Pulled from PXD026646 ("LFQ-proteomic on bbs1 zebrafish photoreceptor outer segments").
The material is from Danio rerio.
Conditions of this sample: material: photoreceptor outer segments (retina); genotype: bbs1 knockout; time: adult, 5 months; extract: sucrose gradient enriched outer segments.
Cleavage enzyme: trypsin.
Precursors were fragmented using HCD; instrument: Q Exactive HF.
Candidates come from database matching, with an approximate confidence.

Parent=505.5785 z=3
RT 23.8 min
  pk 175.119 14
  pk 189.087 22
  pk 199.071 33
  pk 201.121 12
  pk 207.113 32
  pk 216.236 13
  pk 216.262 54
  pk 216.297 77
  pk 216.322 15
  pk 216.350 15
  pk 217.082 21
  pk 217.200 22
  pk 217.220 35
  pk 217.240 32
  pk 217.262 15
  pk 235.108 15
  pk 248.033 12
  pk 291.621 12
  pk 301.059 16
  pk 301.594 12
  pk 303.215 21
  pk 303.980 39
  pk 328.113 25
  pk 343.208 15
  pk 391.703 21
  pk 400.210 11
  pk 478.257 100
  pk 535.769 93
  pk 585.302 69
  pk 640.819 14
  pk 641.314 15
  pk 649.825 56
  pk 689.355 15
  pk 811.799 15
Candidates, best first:
* DTEVDGVENGRPAR | 99%
Monoisotopic mass: 1513.7121 Da | Precursor error: +1.0 ppm | Intensity explained: 52% | Bonds covered: 7 of 13 | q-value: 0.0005 | From protein: Transmembrane protein 63Bb isoform X1 (tmem63bb, A0AC58GR04) | Protein positions: 762-775
Fragment assignments:
175.119 → y1
343.208 → y3
400.210 → y7^2
478.257 → y9^2
535.769 → y10^2
585.302 → y11^2
649.825 → y12^2
217.082 → b2
391.703 → y7-NH3^2
640.819 → y12-H2O^2
641.314 → y12-NH3^2
199.071 → b2-H2O
328.113 → b3-H2O
189.087 → a2